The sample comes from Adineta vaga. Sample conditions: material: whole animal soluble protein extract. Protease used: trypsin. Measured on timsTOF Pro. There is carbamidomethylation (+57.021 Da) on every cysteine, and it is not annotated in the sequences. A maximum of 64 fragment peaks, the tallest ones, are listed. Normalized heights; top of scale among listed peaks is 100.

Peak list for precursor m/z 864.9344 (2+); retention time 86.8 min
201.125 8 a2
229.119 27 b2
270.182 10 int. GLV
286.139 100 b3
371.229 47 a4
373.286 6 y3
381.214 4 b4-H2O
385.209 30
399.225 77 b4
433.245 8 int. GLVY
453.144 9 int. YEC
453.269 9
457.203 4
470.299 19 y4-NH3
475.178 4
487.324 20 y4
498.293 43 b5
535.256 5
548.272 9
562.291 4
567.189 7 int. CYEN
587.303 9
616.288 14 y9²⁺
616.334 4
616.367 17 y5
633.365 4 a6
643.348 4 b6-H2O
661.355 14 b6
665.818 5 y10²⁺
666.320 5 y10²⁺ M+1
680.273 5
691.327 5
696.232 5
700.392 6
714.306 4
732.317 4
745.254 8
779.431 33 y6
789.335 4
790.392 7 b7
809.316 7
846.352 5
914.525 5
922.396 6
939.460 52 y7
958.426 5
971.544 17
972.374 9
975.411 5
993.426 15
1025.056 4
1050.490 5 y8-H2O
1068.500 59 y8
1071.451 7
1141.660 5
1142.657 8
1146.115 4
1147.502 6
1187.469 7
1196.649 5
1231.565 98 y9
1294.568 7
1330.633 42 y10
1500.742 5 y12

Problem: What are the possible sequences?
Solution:
- DIGLVYECYENLIK | secure, 99%